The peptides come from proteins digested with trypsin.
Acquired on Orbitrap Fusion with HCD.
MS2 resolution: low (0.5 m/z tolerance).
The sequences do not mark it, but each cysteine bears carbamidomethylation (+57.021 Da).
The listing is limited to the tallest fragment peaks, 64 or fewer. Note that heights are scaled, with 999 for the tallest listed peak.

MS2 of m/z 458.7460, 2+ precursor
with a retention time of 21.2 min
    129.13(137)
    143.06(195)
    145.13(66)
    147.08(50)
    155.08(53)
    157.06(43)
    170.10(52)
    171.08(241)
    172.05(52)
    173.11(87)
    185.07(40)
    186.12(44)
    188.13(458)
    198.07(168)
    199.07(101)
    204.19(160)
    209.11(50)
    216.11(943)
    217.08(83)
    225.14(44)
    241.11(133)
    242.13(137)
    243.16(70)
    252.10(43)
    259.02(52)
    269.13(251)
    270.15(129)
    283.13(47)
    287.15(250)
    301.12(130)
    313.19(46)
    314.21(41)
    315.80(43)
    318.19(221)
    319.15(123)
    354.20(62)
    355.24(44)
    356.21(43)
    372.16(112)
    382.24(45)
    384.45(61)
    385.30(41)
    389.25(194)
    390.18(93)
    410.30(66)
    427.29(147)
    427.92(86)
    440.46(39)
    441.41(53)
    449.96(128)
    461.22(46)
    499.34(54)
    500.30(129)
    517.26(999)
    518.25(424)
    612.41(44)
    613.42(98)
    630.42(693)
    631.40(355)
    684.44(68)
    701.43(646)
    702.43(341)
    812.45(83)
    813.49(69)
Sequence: NTALGAANGK
Confidence: 0.99
Other candidates: none
Modifications: none
Formula: C37H65N13O14
Calculated monoisotopic mass: 915.4774 Da
Matched intensity: 70%
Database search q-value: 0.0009
Matched peaks: 147.08 -> y1, 204.19 -> y2, 318.19 -> y3, 389.25 -> y4, 517.26 -> y6, 630.42 -> y7, 315.80 -> y7 2+, 701.43 -> y8, 216.11 -> b2, 287.15 -> b3, 129.13 -> y1-H2O, 186.12 -> y2-H2O, 301.12 -> y3-NH3, 612.41 -> y7-H2O, 684.44 -> y8-NH3, 198.07 -> b2-H2O, 269.13 -> b3-H2O, 382.24 -> b4-H2O, 188.13 -> a2, 372.16 -> y4-NH3 or a4, 500.30 -> y6-NH3 or a6, 449.96 -> precursor-H2O 2+, 518.25 -> y6 M+1, 631.40 -> y7 M+1, 702.43 -> y8 M+1